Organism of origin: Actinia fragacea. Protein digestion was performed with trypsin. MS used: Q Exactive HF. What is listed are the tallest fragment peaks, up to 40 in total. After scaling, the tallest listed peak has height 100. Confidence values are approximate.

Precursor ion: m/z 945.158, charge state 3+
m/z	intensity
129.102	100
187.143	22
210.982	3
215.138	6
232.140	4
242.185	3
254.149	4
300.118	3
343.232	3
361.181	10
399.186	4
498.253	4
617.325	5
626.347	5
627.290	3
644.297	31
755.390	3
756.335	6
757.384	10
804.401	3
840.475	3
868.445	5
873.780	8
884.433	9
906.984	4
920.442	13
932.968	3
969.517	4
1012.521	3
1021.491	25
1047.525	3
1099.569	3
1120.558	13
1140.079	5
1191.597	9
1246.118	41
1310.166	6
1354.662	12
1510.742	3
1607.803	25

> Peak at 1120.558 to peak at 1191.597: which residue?
Spacing 71.039 -> alanine (A), residue mass 71.037.

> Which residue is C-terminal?
It is arginine (R).

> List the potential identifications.
TIKPDSVVEEKPGVYAVTYLPADEGR
Conf.: confident, 99%

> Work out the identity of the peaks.
a2+ 187.143; b2+ 215.138; y2+ 232.140; internal IK 242.185; internal PGV 254.149; internal PDS 300.118; b3+ 343.232; y3+ 361.181; internal PDSV 399.186; internal PDSVV 498.253; y6+ 644.297; y7+ 757.384; y15++ 804.401; b8+ 840.475; y16++ 868.445; y24+++ 873.780; b17++ 906.984; y8+ 920.442; y17++ 932.968; b9+ 969.517; y9+ 1021.491; y10+ 1120.558; y21++ 1140.079; y11+ 1191.597; y23++ 1246.118; y24++ 1310.166; y12+ 1354.662; y14+ 1510.742; y15+ 1607.803